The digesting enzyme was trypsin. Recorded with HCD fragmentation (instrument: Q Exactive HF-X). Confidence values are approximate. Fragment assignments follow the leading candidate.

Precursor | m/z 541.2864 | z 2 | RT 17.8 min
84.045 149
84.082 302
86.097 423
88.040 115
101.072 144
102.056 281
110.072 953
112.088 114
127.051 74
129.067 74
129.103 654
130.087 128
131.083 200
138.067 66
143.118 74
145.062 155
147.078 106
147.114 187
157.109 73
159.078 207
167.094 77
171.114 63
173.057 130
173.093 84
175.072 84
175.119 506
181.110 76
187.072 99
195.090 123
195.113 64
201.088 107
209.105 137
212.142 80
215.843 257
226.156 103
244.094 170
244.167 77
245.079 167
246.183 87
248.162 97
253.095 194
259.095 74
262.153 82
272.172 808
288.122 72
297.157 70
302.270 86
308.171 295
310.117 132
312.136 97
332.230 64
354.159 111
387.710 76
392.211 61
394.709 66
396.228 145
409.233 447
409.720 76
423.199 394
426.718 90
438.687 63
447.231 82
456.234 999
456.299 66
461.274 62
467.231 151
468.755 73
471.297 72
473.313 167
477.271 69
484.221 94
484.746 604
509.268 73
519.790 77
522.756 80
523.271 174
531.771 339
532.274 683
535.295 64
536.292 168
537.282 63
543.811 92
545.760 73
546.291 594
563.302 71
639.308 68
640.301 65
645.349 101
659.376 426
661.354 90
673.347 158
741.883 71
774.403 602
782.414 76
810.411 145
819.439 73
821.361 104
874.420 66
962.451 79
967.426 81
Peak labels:
  175.119 y1 +R
  272.172 y2 +P
  409.233 y3 +H
  546.291 y4 +H
  659.376 y5 +I
  774.403 y6 +D
  387.710 y6 2+
  456.234 y7 2+ +H
  484.746 y8 2+ +G
  171.114 b2 +LG
  308.171 b3 +H
  423.199 b4 +D
  536.292 b5 +I
  673.347 b6 +H
  810.411 b7 +H
  157.109 y1-H2O
  392.211 y3-NH3
  447.231 y7-H2O 2+
  143.118 a2
  645.349 a6
  782.414 a7
  532.274 precursor-H2O 2+
  167.094 internal GH-CO
  195.090 internal GH
  253.095 internal HD
  310.117 internal GHD
  86.097 immonium L/I
  88.040 immonium D
  110.072 immonium H
  112.088 immonium R-NH3
Possible sequences:
  LGHDIHHPR: almost certain, 99%
Chemical formula: C47H72N18O12
Backbone bonds with an ion: 8 of 8
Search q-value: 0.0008
Residues the ladder does not order: none